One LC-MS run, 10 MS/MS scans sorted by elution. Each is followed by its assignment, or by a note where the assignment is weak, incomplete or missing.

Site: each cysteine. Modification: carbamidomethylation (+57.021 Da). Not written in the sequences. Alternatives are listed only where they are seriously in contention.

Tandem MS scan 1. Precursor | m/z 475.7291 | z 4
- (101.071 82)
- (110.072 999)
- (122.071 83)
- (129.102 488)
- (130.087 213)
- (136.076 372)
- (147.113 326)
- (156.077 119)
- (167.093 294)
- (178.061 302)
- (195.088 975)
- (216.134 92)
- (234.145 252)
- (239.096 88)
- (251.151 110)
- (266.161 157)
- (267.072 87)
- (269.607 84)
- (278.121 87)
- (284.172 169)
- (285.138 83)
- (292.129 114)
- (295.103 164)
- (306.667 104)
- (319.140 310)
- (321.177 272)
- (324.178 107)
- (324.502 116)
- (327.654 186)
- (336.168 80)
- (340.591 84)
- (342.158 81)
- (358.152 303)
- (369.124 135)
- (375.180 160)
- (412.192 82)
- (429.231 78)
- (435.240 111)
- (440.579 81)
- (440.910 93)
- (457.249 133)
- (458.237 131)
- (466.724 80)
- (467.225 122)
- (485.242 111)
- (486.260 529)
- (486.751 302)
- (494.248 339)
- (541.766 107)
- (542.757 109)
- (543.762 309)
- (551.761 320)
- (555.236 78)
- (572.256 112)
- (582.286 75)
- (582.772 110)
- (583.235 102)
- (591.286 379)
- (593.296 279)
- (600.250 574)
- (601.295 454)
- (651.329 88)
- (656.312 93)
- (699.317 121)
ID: no peptide assigned

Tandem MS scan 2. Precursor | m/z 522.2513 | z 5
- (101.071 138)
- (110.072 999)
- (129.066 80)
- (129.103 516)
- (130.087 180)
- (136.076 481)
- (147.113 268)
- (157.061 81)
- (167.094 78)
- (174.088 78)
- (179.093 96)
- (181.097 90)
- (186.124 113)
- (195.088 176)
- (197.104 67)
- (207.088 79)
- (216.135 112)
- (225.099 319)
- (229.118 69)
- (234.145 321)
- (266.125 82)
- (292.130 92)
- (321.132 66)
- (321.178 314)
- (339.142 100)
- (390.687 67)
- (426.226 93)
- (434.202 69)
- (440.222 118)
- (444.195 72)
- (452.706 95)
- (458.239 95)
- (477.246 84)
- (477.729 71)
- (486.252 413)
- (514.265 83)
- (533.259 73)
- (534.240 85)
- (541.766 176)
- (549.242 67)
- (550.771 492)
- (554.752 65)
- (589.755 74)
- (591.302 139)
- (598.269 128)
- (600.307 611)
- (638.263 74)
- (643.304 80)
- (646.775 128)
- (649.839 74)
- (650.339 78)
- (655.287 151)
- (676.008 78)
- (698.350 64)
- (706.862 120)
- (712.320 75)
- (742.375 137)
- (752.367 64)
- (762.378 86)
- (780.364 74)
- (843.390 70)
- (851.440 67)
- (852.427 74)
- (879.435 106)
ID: NSHQN[+0.9840]KGHYQNVVEVREEHSSK, probability 60% / NSHQ[+0.9840]NKGHYQNVVEVREEHSSK, probability 35%
Positional isomers that this scan does not fully resolve.
Fragment annotation for the first candidate: 101.071 [Imm-Q], 110.072 [Imm-H], 129.103 [y(1)-H2O+], 130.087 [y(1)-NH3+], 136.076 [Imm-Y], 147.113 [y(1)+], 167.094 [int. GH-CO], 174.088 [a(2)+], 186.124 [int. KG], 195.088 [int. GH], 216.135 [y(2)-H2O+], 225.099 [b(4)-H2O++], 229.118 [int. VE], 234.145 [y(2)+], 266.125 [int. HQ], 292.130 [int. YQ], 321.132 [b(3)-H2O+], 321.178 [y(3)+], 339.142 [b(3)+], 440.222 [y(4)-H2O+], 444.195 [b(8)-NH3++], 452.706 [b(8)++], 458.239 [y(4)+], 477.246 [y(8)-H2O++], 486.252 [y(8)++], 514.265 [y(13)+++], 534.240 [b(9)++], 541.766 [y(9)-H2O++], 550.771 [y(9)++], 589.755 [b(10)-NH3++], 591.302 [y(10)-H2O++], 598.269 [b(10)++], 600.307 [y(10)++], 646.775 [b(11)-NH3++], 649.839 [y(11)++], 650.339 [y(11)++ isotope], 655.287 [b(11)++], 676.008 [y(17)+++], 698.350 [y(12)-NH3++], 706.862 [y(12)++], 762.378 [y(13)-NH3++], 852.427 [y(14)++]

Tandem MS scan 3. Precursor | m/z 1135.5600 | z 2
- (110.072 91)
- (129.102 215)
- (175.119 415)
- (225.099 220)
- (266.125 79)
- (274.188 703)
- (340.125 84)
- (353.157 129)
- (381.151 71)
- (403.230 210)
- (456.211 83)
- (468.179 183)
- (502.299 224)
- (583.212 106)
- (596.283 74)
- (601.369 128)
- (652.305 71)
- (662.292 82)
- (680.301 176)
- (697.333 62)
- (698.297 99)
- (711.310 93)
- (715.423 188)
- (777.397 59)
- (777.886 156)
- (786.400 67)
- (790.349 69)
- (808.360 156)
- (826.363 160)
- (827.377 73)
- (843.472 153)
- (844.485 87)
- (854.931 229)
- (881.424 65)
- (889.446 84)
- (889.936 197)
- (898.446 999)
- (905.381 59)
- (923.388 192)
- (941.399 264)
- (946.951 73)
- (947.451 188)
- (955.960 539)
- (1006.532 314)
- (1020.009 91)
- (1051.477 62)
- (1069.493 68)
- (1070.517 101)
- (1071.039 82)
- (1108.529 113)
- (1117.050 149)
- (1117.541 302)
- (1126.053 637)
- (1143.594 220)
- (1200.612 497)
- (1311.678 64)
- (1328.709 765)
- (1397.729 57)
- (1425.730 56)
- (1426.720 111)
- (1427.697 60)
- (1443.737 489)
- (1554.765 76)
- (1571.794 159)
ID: ETKNSHQN[+0.9840]KGHYQNVVEVR via the M+2 peak, probability 80% / ETKNSHQ[+0.9840]NKGHYQNVVEVR via the M+2 peak, probability 10%
Fragment annotation for the first candidate: 110.072 [Imm-H], 175.119 [y(1)+], 225.099 [int. SH], 266.125 [int. HQ], 274.188 [y(2)+], 353.157 [int. SHQ], 381.151 [int. HQN[+0.9840]], 403.230 [y(3)+], 456.211 [b(4)-NH3+], 502.299 [y(4)+], 601.369 [y(5)+], 680.301 [b(6)-NH3+], 697.333 [b(6)+], 777.397 [y(13)-H2O++], 777.886 [y(13)-NH3++], 786.400 [y(13)++], 808.360 [b(7)-NH3+], 843.472 [y(7)+], 854.931 [y(14)++], 889.446 [y(15)-H2O++], 889.936 [y(15)-NH3++], 898.446 [y(15)++], 923.388 [b(8)-NH3+], 946.951 [y(16)-NH3++], 947.451 [y(16)-NH3++ isotope], 1006.532 [y(8)+], 1051.477 [b(9)-NH3+], 1126.053 [precursor-NH3++], 1143.594 [y(9)+], 1200.612 [y(10)+], 1311.678 [y(11)-NH3+], 1328.709 [y(11)+], 1425.730 [y(12)-H2O+], 1426.720 [y(12)-NH3+], 1443.737 [y(12)+], 1554.765 [y(13)-NH3+], 1571.794 [y(13)+]

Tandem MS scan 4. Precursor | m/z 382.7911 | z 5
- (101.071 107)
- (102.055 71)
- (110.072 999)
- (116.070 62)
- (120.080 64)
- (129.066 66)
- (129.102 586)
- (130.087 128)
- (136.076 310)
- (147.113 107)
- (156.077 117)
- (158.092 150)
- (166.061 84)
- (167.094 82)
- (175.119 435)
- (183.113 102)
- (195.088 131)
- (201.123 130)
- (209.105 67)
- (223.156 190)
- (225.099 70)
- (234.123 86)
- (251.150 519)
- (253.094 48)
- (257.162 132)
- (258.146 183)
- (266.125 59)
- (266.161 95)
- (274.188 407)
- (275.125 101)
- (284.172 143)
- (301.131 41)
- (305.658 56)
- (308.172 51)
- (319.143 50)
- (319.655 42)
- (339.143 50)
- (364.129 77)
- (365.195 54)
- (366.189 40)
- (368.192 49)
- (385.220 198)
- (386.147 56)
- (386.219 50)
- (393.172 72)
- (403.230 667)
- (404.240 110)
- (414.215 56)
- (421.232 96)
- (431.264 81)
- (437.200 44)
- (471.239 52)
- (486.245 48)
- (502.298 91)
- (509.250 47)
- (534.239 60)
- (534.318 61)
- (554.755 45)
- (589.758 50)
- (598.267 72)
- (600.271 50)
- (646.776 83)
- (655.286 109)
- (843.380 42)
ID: NSHQN[+0.9840]KGHYQNVVEVR, probability 40% / NSHQ[+0.9840]NKGHYQNVVEVR, probability 25% / N[+0.9840]SHQNKGHYQNVVEVR, probability 15% / NSHQNKGHYQ[+0.9840]NVVEVR, probability 10%
Positional isomers that this scan does not fully resolve.
Fragment annotation for the first candidate: 101.071 [Imm-Q], 102.055 [Imm-E], 110.072 [Imm-H], 136.076 [Imm-Y], 158.092 [y(1)-NH3+], 167.094 [int. GH-CO], 175.119 [y(1)+], 195.088 [int. GH], 225.099 [b(4)-H2O++], 257.162 [y(2)-NH3+], 266.125 [int. HQ], 274.188 [y(2)+], 301.131 [int. HY], 339.143 [b(3)+], 385.220 [y(3)-H2O+], 403.230 [y(3)+], 437.200 [b(11)+++], 486.245 [int. KGHY], 502.298 [y(4)+], 509.250 [int. HQN[+0.9840]K], 534.239 [b(9)++], 589.758 [b(10)-NH3++], 598.267 [b(10)++], 646.776 [b(11)-NH3++], 655.286 [b(11)++]

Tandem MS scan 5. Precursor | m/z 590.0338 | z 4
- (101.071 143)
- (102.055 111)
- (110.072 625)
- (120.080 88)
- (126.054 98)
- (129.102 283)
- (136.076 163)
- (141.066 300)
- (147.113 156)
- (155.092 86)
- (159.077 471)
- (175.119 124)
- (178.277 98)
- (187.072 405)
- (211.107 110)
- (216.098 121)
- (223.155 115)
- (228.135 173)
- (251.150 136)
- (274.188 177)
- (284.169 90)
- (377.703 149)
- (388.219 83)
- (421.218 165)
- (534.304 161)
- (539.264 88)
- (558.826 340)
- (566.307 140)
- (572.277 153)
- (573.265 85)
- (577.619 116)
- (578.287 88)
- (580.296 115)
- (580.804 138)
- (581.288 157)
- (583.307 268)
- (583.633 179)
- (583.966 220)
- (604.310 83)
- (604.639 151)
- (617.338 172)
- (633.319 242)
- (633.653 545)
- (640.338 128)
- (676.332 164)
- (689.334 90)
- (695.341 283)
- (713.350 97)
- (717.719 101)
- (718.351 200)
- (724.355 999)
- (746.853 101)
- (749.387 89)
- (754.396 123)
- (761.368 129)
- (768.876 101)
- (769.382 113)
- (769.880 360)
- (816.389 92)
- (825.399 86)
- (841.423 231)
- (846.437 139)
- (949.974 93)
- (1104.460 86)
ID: GESGQSTN[+0.9840]REQDLLSHEQKGR, probability 50% / GESGQSTNREQ[+0.9840]DLLSHEQKGR, probability 35% / GESGQ[+0.9840]STNREQDLLSHEQKGR, probability 5%
Positional isomers that this scan does not fully resolve.
Fragment annotation for the first candidate: 101.071 [Imm-Q], 102.055 [Imm-E], 110.072 [Imm-H], 159.077 [a(2)+], 175.119 [y(1)+], 187.072 [b(2)+], 216.098 [int. QS], 377.703 [y(6)++], 421.218 [y(7)++], 534.304 [y(9)++], 583.307 [y(10)-NH3++], 604.639 [y(15)+++], 617.338 [y(5)+], 633.653 [y(16)+++], 676.332 [y(17)+++], 695.341 [y(18)+++], 724.355 [y(19)+++], 754.396 [y(6)+], 841.423 [y(7)+], 949.974 [y(16)++]

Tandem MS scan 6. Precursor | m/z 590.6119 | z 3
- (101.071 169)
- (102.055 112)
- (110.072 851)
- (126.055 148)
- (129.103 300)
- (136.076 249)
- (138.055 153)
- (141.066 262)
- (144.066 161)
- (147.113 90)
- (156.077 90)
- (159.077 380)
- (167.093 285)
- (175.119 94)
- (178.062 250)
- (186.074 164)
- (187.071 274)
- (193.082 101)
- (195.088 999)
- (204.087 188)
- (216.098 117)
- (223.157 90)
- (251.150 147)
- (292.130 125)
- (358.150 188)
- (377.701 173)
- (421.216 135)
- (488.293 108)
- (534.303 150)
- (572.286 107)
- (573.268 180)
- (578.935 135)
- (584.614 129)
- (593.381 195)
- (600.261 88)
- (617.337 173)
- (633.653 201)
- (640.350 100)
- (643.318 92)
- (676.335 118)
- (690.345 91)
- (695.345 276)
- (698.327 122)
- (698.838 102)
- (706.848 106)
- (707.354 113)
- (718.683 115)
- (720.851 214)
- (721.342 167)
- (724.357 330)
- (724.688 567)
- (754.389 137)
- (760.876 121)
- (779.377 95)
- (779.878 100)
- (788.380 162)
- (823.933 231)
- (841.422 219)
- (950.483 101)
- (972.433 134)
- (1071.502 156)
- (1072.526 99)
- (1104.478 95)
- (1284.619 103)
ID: GHYQNVVEVREEHSS, probability 99%
Fragment annotation: 101.071 [Imm-Q], 102.055 [Imm-E], 110.072 [Imm-H], 136.076 [Imm-Y], 167.093 [a(2)+], 193.082 [y(2)+], 195.088 [b(2)+], 358.150 [b(3)+], 584.614 [precursor-H2O+++], 600.261 [b(5)+], 698.327 [y(12)-NH3++], 706.848 [y(12)++], 707.354 [y(12)++ isotope], 720.851 [b(12)++], 779.377 [y(13)-H2O++], 779.878 [y(13)-H2O++ isotope], 788.380 [y(13)++], 972.433 [y(8)+], 1071.502 [y(9)+], 1284.619 [y(11)+]

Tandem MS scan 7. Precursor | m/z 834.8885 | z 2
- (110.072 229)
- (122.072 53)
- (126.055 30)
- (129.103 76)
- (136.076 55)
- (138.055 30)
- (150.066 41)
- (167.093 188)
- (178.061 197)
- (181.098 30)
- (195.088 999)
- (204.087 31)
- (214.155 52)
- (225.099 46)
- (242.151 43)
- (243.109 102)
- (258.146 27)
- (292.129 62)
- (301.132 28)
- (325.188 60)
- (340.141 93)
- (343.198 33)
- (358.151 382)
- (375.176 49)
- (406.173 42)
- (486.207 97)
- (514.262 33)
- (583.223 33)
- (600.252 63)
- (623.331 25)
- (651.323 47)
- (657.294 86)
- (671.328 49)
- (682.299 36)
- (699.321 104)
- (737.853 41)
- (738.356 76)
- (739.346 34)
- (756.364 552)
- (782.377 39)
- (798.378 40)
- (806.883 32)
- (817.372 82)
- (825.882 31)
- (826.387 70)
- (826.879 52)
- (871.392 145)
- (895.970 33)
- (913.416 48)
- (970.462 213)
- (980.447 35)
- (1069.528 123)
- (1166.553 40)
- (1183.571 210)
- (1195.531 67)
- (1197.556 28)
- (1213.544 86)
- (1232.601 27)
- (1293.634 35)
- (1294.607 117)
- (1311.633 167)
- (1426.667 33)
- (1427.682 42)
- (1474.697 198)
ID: GHYQNVVDVREEHS, probability 99%
Fragment annotation: 110.072 [Imm-H], 136.076 [Imm-Y], 167.093 [a(2)+], 195.088 [b(2)+], 225.099 [y(2)-H2O+], 243.109 [y(2)+], 292.129 [int. YQ], 301.132 [int. HY], 340.141 [b(3)-H2O+], 358.151 [b(3)+], 406.173 [int. YQN], 486.207 [b(4)+], 514.262 [int. VREE], 583.223 [b(5)-NH3+], 600.252 [b(5)+], 657.294 [y(5)+], 671.328 [a(6)+], 682.299 [b(6)-NH3+], 699.321 [b(6)+], 737.853 [y(12)++], 738.356 [y(6)-H2O+], 739.346 [y(6)-NH3+], 756.364 [y(6)+], 782.377 [b(13)++], 825.882 [precursor-H2O++], 871.392 [y(7)+], 913.416 [b(8)+], 970.462 [y(8)+], 1069.528 [y(9)+], 1166.553 [y(10)-NH3+], 1183.571 [y(10)+], 1294.607 [y(11)-NH3+], 1311.633 [y(11)+], 1426.667 [b(12)+], 1427.682 [b(12)+ isotope], 1474.697 [y(12)+]

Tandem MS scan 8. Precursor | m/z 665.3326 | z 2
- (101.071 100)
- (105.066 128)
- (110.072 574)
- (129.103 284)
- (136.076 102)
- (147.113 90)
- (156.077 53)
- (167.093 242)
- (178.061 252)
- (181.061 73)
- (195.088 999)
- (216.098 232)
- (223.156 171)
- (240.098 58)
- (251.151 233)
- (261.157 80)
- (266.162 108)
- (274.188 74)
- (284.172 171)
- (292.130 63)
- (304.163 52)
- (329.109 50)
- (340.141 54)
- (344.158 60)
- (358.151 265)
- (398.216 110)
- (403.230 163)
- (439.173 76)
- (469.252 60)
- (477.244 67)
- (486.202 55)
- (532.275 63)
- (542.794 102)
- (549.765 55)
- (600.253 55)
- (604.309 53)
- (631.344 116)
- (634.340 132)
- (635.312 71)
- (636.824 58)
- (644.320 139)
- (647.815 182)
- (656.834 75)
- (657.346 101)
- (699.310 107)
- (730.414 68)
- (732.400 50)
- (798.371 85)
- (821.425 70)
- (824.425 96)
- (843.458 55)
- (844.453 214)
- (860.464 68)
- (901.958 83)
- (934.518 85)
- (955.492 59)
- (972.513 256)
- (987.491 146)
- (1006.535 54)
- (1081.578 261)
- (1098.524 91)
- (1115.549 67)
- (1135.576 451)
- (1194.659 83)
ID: GHYQNVVEVRE, probability 99%
Fragment annotation: 101.071 [Imm-Q], 110.072 [Imm-H], 136.076 [Imm-Y], 167.093 [a(2)+], 195.088 [b(2)+], 292.130 [int. YQ], 304.163 [y(2)+], 340.141 [b(3)-H2O+], 358.151 [b(3)+], 403.230 [y(3)+], 532.275 [y(4)+], 600.253 [b(5)+], 631.344 [y(5)+], 636.824 [y(10)++], 730.414 [y(6)+], 844.453 [y(7)+], 955.492 [y(8)-NH3+], 972.513 [y(8)+], 1135.576 [y(9)+]

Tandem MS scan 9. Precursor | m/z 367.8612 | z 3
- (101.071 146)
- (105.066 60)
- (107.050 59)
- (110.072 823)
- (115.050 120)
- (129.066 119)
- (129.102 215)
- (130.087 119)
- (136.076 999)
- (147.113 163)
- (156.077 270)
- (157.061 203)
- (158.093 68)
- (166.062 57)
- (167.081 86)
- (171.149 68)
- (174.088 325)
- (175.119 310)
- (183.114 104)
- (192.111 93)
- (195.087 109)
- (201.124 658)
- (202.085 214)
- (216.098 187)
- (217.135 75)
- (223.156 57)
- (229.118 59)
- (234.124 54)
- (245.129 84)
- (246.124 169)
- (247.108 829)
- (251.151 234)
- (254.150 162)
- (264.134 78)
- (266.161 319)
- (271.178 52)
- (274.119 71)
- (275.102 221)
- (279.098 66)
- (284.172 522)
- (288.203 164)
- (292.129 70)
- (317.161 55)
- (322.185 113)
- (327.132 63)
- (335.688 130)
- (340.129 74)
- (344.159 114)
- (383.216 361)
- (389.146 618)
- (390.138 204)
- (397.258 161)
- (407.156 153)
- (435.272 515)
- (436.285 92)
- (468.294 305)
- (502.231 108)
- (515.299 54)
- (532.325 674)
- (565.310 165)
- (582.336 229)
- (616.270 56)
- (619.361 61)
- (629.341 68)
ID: QYDLNALHK, probability 99%
Fragment annotation: 101.071 [a(1)+], 110.072 [Imm-H], 129.102 [y(1)-H2O+], 130.087 [y(1)-NH3+], 136.076 [Imm-Y], 147.113 [y(1)+], 264.134 [a(2)+], 266.161 [y(2)-H2O+], 274.119 [b(2)-H2O+], 275.102 [b(2)-NH3+], 284.172 [y(2)+], 292.129 [b(2)+], 389.146 [b(3)-H2O+], 397.258 [y(3)+], 407.156 [b(3)+], 468.294 [y(4)+], 502.231 [b(4)-H2O+], 565.310 [y(5)-NH3+], 582.336 [y(5)+], 616.270 [b(5)-H2O+]

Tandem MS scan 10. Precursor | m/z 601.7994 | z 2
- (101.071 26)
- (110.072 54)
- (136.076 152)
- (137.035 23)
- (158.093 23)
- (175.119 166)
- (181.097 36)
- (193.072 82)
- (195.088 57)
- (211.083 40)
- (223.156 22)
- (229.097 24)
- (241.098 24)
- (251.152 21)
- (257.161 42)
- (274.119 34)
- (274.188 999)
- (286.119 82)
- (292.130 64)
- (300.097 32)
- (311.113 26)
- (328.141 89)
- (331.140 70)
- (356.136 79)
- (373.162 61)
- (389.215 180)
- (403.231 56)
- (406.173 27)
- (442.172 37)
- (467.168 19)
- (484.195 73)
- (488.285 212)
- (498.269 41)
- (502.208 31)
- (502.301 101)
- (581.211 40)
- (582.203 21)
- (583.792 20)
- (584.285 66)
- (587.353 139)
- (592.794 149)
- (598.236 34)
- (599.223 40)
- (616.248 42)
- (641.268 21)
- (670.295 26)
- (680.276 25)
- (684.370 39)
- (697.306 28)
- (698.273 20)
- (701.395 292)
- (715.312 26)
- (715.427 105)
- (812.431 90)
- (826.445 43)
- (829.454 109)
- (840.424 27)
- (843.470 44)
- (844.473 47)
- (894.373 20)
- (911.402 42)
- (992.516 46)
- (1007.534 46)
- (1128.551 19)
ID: GH[+15.9949]YQNVVDVR, probability 75%
Fragment annotation: 101.071 [Imm-Q], 110.072 [Imm-H], 136.076 [Imm-Y], 158.093 [y(1)-NH3+], 175.119 [y(1)+], 193.072 [b(2)-H2O+], 211.083 [b(2)+], 257.161 [y(2)-NH3+], 274.188 [y(2)+], 292.130 [int. YQ], 356.136 [b(3)-H2O+], 389.215 [y(3)+], 406.173 [int. YQN], 484.195 [b(4)-H2O+], 488.285 [y(4)+], 502.208 [b(4)+], 587.353 [y(5)+], 592.794 [precursor-H2O++], 598.236 [b(5)-H2O+], 599.223 [b(5)-NH3+], 616.248 [b(5)+], 684.370 [y(6)-NH3+], 697.306 [b(6)-H2O+], 701.395 [y(6)+], 715.312 [b(6)+], 812.431 [y(7)-NH3+], 829.454 [y(7)+], 911.402 [b(8)-H2O+], 992.516 [y(8)+], 1128.551 [y(9)-NH3+]

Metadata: Derived from Homo sapiens. Sample details: material: sperm; extract: acid-extracted protamines, gel bands of protamine 1 and 2. Digest: trypsin. The instrument was Orbitrap Fusion Lumos.